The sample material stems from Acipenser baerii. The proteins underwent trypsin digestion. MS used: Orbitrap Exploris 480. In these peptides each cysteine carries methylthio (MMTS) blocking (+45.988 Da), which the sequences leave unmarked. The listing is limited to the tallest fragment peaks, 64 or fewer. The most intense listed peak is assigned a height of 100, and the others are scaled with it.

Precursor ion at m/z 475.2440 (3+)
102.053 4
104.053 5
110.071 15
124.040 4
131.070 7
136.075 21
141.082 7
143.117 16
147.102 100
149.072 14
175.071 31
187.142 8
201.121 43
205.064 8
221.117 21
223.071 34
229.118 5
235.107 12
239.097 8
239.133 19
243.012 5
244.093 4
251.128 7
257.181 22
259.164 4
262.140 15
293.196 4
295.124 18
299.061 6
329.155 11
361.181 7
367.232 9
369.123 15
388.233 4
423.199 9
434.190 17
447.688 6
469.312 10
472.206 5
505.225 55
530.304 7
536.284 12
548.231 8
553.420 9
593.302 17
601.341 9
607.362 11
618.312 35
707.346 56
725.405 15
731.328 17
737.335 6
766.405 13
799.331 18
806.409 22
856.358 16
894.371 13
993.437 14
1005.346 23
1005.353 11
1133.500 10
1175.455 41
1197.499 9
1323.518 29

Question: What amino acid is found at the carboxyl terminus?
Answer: Lysine, symbol K.

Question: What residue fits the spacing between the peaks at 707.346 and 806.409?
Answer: The spacing comes out at 99.063. That corresponds to valine (V), residue mass 99.068.

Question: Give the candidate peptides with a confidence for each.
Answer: HIGDLGNVIAGDDK, 0.99

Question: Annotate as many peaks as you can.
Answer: 110.07 imm. H, 244.09 AGD internal, 262.14 y2, 423.20 b4, 434.19 y4, 505.23 y5, 536.28 b5, 593.30 b6, 618.31 y6, 707.35 b7, 806.41 b8

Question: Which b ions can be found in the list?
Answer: b4, b5, b6, b7 and b8.

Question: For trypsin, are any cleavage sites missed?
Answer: Missed cleavages: none.

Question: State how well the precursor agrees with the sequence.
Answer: From the calculated m/z, 475.2440, an error of -0.1 ppm follows.

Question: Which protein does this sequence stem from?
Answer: superoxide dismutase (EOD39_11434, A0A444UNS6, Acipenser ruthenus), residues 56 to 69; it is shared, with other genes numbering 3.